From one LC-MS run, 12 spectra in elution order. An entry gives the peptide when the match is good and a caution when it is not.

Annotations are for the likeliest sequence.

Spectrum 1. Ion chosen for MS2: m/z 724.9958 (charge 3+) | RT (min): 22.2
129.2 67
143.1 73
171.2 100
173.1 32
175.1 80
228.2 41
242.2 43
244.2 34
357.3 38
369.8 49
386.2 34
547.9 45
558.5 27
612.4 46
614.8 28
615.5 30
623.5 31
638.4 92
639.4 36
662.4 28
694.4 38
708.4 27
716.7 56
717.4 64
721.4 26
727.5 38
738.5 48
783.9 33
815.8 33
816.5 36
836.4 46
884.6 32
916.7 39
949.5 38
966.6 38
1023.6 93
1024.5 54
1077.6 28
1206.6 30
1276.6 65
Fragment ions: 638.4 (y6), 1023.6 (y9 +PC[Carbamidomethyl]K), 694.4 (y12++ +C[Carbamidomethyl]GM[Oxidation]), 815.8 (y14++ +NE), 966.6 (y17++ +TSI), 171.2 (b2 +VA), 242.2 (b3 +A), 129.2 (y1-H2O), 662.4 (y18-H2O+++), 615.5 (b12-H2O++), 143.1 (a2), 639.4 (y6 13C), 1024.5 (y9 13C)
Hits:
#1 VAATSINEC[Carbamidomethyl]GM[Oxidation]PC[Carbamidomethyl]KPGSYSK 90%
PTMs: carbamidomethylation on C9, oxidation on M11 and carbamidomethylation on C13
Elemental formula: C89H145N25O32S3
Intensity explained: 40%
Residues whose order the peaks leave open: V1-A2, T4-I6, N7-E8, C9-M11, P12-K14, P15-K20

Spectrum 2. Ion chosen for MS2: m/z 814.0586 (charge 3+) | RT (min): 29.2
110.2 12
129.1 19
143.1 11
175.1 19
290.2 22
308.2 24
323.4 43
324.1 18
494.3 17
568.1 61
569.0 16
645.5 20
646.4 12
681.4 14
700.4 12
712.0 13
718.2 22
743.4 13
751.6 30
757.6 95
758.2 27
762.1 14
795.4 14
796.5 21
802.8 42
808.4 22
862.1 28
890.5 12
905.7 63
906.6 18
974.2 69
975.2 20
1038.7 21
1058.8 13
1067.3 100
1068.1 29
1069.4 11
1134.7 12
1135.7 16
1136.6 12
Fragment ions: 175.1 (y1 +R), 645.5 (y5), 323.4 (y5++), 1134.7 (y10), 568.1 (y10++), 862.1 (y16++), 905.7 (y17++ +S), 974.2 (y18++ +H), 1038.7 (y19++ +E), 1067.3 (y20++ +G), 712.0 (y20+++), 1135.7 (y21++ +H), 757.6 (y21+++), 795.4 (y22+++ +I), 308.2 (b3 +GIH), 494.3 (b5 +GE), 743.4 (y6-NH3), 890.5 (y7-NH3), 290.2 (b3-H2O), 700.4 (b7-H2O), 143.1 (a2), 808.4 (p-H2O+++), 110.2 (Imm-H)
Hits:
#1 GIHGEHSVSTGEDAGVFDISNRR 90%
PTMs: none
Elemental formula: C101H158N34O37
Intensity explained: 68%
Residues whose order the peaks leave open: V8-D13, A14-D18, I19-R22

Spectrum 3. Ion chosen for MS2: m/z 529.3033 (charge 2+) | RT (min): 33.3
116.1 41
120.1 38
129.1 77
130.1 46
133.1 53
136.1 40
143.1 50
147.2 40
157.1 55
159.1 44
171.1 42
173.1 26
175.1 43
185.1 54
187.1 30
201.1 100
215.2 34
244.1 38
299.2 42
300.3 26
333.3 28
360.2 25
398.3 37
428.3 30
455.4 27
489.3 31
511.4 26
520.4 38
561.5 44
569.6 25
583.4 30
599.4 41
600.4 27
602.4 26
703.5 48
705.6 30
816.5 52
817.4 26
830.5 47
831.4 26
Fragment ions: 175.1 (y1 +R), 360.2 (y4 +GGA), 489.3 (y5 +E), 602.4 (y6 +L), 703.5 (y7 +T), 816.5 (y8 +L), 569.6 (b5), 157.1 (y1-H2O), 428.3 (a4), 520.4 (p-H2O++), 817.4 (y8 13C)
Hits:
#1 QLLTLEGGAR 85%
#2 something else 15%
PTMs: none
Elemental formula: C45H80N14O15
Intensity explained: 25%
Residues whose order the peaks leave open: Q1-L2, G7-A9

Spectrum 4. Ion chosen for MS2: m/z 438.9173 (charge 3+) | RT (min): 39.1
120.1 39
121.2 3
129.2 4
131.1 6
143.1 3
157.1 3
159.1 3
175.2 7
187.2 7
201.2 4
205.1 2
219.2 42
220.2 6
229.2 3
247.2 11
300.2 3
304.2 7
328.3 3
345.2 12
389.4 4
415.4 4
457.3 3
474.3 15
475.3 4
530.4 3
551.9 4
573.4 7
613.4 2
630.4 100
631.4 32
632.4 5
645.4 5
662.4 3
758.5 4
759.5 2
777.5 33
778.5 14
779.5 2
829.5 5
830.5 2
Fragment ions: 175.2 (y1 +R), 530.4 (y4 +INK), 645.4 (y5 +D), 758.5 (y6 +L), 829.5 (y7 +A), 415.4 (y7++), 159.1 (b2 +SA), 157.1 (y1-H2O), 131.1 (a2), 345.2 (a4), 830.5 (y7 13C)
Hits:
#1 SAVDLALDINKR 90%
PTMs: none
Elemental formula: C56H99N17O19
Intensity explained: 13%
Residues whose order the peaks leave open: S1-A2, V3-L5, I9-K11

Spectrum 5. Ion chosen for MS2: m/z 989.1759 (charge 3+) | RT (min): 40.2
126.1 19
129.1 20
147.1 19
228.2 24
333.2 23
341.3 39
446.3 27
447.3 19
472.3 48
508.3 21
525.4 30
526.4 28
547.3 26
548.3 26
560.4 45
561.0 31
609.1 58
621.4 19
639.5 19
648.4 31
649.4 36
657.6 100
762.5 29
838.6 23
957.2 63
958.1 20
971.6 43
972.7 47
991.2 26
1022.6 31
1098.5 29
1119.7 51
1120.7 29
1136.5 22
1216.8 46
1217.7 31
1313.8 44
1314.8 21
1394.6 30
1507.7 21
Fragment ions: 838.6 (y8), 1022.6 (y10 +PS), 1119.7 (y11 +P), 560.4 (y11++), 1216.8 (y12 +P), 609.1 (y12++), 1313.8 (y13 +P), 657.6 (y13++), 1098.5 (b10), 972.7 (b19++), 341.3 (b3-H2O), 1120.7 (y11 13C), 1217.7 (y12 13C), 1314.8 (y13 13C)
Hits:
#1 KETPEPTVSEPATPTSPPPPSPAAEPVVR 90%
PTMs: none
Elemental formula: C131H209N33O45
Intensity explained: 45%
Residues whose order the peaks leave open: K1-E10, P11-S16, P20-S21, P22-R29

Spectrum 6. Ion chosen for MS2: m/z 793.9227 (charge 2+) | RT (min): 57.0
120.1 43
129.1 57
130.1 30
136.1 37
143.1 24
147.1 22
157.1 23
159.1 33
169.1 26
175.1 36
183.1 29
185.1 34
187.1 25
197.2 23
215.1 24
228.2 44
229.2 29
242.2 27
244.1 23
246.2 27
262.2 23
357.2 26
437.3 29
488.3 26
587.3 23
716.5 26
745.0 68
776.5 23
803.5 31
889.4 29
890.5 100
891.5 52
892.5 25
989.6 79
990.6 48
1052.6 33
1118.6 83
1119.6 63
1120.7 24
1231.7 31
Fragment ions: 175.1 (y1 +R), 246.2 (y2 +A), 488.3 (y4 +LE), 587.3 (y5 +V), 716.5 (y6 +E), 803.5 (y7 +S), 890.5 (y8 +S), 989.6 (y9 +V), 1118.6 (y10 +E), 1231.7 (y11 +L), 129.1 (b2 +GA), 242.2 (b3 +L), 157.1 (y1-H2O), 228.2 (y2-H2O), 357.2 (y3-H2O), 891.5 (y8 13C), 990.6 (y9 13C), 1119.6 (y10 13C)
Hits:
#1 GALNLEVSSEVLEAR 99%
PTMs: none
Elemental formula: C67H115N19O25
Intensity explained: 55%
Residues whose order the peaks leave open: G1-A2, L12-E13

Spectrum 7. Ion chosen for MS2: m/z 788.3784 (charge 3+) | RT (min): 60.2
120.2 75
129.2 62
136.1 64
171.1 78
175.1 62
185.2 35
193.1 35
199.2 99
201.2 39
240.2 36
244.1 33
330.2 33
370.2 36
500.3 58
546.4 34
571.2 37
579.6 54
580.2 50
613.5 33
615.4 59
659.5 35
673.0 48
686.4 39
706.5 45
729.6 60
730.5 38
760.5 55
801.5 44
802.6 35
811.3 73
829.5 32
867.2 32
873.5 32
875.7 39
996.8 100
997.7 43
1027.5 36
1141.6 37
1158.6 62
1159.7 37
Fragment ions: 175.1 (y1 +R), 686.4 (y6), 801.5 (y7 +D), 673.0 (y12++), 729.6 (y13++ +I), 811.3 (y14++ +Y), 370.2 (y3-H2O), 615.4 (b5 or y11++), 120.2 (Imm-F), 136.1 (Imm-Y)
Hits:
#1 [Gln->pyro-Glu]-QLENFQYIDENGKDQGINVR 90%
PTMs: cyclisation to pyroglutamate on the N-terminus
Elemental formula: C102H155N29O36
Intensity explained: 29%
Residues whose order the peaks leave open: Q1-Q6, D9-K13, Q15-V19

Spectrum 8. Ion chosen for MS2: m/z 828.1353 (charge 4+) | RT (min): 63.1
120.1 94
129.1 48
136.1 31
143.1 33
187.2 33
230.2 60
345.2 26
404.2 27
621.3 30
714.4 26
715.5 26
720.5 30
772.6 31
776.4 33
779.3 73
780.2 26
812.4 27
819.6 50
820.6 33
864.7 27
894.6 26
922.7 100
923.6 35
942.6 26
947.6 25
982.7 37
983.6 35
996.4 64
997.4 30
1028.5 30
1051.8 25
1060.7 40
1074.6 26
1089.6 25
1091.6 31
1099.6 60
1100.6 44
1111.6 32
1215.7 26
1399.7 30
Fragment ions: 812.4 (y7), 1028.5 (y9 +SE), 1099.6 (y10 +A), 922.7 (y18++), 996.4 (y19++ +F), 1060.7 (y20++ +E), 1091.6 (b11), 129.1 (y1-H2O), 1051.8 (y20-H2O++), 120.1 (Imm-F), 1100.6 (y10 13C)
Hits:
#1 AFTNAADGIDDVEFGMVSDAAIASEHKVEGDK 90%
PTMs: none
Elemental formula: C141H217N37O53S
Intensity explained: 37%
Residues whose order the peaks leave open: A1-D11, G15-I22, S24-E25, H26-K32

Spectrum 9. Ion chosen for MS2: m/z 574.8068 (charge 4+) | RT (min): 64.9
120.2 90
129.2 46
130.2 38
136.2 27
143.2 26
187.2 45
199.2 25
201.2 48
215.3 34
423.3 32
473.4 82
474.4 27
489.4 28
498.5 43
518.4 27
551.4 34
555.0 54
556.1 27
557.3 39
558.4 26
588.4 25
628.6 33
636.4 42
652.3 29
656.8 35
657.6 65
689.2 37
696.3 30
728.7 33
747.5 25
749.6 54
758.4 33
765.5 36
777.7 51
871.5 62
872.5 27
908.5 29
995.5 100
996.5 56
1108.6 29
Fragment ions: 423.3 (y3 +FEK), 551.4 (y4 +K), 908.5 (y7 +DEI), 995.5 (y8 +S), 498.5 (y8++), 1108.6 (y9 +L), 555.0 (y9++), 628.6 (y10++ +F), 656.8 (y11++ +G), 652.3 (y17+++), 728.7 (y19+++ +TQ), 215.3 (b2 +IT), 758.4 (b7), 871.5 (b8 +L), 129.2 (y1-H2O), 187.2 (a2), 120.2 (Imm-F), 872.5 (b8 13C), 996.5 (y8 13C)
Hits:
#1 ITQGDKDLLGFLSDEIKFEK 99%
PTMs: none
Elemental formula: C104H166N24O34
Intensity explained: 52%
Residues whose order the peaks leave open: G4-D7, D14-I16, F18-K20

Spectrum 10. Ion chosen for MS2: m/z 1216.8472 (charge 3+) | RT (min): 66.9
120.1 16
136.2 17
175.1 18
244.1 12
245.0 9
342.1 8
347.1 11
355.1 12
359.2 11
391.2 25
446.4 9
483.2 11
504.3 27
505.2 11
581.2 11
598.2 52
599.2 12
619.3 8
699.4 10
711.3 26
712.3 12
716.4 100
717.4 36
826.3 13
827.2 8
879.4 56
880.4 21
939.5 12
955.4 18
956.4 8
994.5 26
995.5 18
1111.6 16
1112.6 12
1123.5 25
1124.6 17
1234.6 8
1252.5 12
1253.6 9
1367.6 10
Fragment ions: 175.1 (y1 +R), 391.2 (y3 +SE), 504.3 (y4 +L), 619.3 (y5 +D), 716.4 (y6 +P), 879.4 (y7 +Y), 994.5 (y8 +D), 1123.5 (y9 +E), 1252.5 (y10 +E), 1367.6 (y11 +D), 355.1 (b3 +[Gln->pyro-Glu]-QQD), 483.2 (b4 +Q), 598.2 (b5 +D), 711.3 (b6 +L), 826.3 (b7 +D), 955.4 (b8 +E), 581.2 (b5-NH3), 699.4 (y6-NH3 or b12++), 120.1 (Imm-F), 136.2 (Imm-Y), 505.2 (y4 13C), 599.2 (b5 13C), 712.3 (b6 13C), 717.4 (y6 13C), 827.2 (b7 13C), 880.4 (y7 13C), 956.4 (b8 13C), 995.5 (y8 13C), 1124.6 (y9 13C), 1253.6 (y10 13C)
Hits:
#1 [Gln->pyro-Glu]-QQDQDLDEINKSFISSGDYDDEEDYPDLSER 99%
PTMs: cyclisation to pyroglutamate on the N-terminus
Elemental formula: C153H222N38O66
Intensity explained: 86%
Residues whose order the peaks leave open: Q1-D3, I9-D20, S29-E30

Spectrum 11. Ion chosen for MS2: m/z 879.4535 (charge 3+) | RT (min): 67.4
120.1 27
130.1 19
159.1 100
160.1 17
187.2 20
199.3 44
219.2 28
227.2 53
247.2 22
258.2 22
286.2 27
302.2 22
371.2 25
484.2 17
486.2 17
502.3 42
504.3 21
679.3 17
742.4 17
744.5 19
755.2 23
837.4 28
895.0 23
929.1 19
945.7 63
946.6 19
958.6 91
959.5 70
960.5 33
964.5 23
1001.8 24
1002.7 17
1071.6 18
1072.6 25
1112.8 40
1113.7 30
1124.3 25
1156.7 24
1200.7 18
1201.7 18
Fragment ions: 679.3 (y5), 964.5 (y8 +GLD), 929.1 (y16++), 1112.8 (y20++), 742.4 (y20+++), 227.2 (b2 +IL), 837.4 (b16++), 130.1 (y1-NH3), 258.2 (y2-H2O), 199.3 (a2), 120.1 (Imm-F)
Hits:
#1 ILVSPGNVIEFTSTTIGLDKDC[Carbamidomethyl]EK 60%
#2 something else 40%

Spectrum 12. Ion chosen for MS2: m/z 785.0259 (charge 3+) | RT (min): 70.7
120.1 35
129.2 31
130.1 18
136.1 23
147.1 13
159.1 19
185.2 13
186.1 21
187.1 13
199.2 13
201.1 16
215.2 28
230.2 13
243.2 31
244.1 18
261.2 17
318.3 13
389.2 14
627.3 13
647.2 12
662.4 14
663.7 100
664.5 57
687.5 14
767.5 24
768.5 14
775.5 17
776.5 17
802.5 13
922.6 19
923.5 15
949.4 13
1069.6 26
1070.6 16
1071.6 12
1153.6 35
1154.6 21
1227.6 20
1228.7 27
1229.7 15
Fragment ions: 147.1 (y1 +K), 687.5 (y6), 802.5 (y7 +D), 949.4 (y8 +M[Oxidation]), 186.1 (b2 +AN), 159.1 (b3++ +M), 129.2 (y1-H2O), 767.5 (b14-H2O++), 243.2 (b5++ or y2-NH3), 120.1 (Imm-F)
Hits:
#1 ANMPAAEEEFNSIM[Oxidation]DLADQIK 85%
#2 something else 15%
PTMs: oxidation on M14
Elemental formula: C99H157N25O37S2
Intensity explained: 25%
Residues whose order the peaks leave open: A1-N2, P4-I13, L16-I20

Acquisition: The sample was taken from Exaiptasia diaphana. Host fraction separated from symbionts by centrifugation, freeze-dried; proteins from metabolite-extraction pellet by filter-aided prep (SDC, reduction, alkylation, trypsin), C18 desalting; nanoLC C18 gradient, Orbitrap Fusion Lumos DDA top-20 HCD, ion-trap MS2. Digest: trypsin. Which instrument and fragmentation? Orbitrap Fusion Lumos and HCD. Low-resolution MS/MS; allow 0.5 m/z on fragment masses.